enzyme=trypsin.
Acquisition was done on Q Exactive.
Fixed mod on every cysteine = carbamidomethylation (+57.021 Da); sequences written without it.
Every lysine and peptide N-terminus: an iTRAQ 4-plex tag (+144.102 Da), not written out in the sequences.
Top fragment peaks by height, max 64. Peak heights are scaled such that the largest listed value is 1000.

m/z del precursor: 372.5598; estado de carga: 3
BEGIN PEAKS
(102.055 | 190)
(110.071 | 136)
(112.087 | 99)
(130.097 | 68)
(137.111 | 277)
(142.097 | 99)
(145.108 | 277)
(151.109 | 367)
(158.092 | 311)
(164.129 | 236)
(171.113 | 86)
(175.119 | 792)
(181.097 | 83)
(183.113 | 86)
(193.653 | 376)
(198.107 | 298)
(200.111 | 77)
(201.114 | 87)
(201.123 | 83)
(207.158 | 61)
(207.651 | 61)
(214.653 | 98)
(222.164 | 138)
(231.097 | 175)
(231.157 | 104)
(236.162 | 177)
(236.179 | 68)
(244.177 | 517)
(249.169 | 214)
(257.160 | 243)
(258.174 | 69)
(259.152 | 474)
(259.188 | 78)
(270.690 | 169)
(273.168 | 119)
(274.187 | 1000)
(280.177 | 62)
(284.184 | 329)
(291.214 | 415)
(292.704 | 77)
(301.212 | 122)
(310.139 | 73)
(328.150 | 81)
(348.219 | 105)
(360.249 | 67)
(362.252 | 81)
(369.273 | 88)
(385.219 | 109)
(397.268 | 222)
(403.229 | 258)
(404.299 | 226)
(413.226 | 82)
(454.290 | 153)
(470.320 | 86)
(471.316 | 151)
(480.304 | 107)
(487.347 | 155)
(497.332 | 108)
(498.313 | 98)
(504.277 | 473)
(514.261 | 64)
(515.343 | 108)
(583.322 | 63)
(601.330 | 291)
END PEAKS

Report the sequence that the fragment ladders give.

The neutral mass of the precursor (m/z 372.5598, 3+) is 1114.658 Da.

y series, reading in from the C-terminus, initial value water plus a proton (19.018):
y1 175.119: +156.101 = R
y2 274.187: +99.068 = V
y3 403.229: +129.042 = E
y4 504.277: +101.048 = T
y5 601.330: +97.053 = P
Subtract the last y ion from the whole peptide (MH+): 514.33 = a gap, not read here

b series, reading in from the N-terminus, initial value a proton (1.007):
b1 301.212: +300.205 = R with the terminal +144.10
b3 515.343: +214.131 = a gap that fits L/I + T (order open)

The steps fix R{214.131}PTEVR, where a mass stands for residues that they leave open.

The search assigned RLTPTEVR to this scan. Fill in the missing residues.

The gap of 214.131 is LT, calculated 214.132.
Whole peptide: calculated 1114.658 Da, measured 1114.658.

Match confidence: high, 99%
Fragment matches:
immonium E 102.055
immonium R-NH3 112.087
cleaved tag 145.108
b1(2+) 151.109
y1-NH3 158.092
y1 175.119
y5(3+) 201.114
b2(2+) 207.651
internal-TE 231.097
b3-H2O(2+) 249.169
y2-NH3 257.160
b3(2+) 258.174
y2 274.187
b1 301.212
internal-PTE-H2O 310.139
internal-PTE 328.150
b5-H2O(2+) 348.219
y3-H2O 385.219
b2-NH3 397.268
y3 403.229
a3 487.347
b3-H2O 497.332
b3-NH3 498.313
y4 504.277
b3 515.343
y5-H2O 583.322
y5 601.330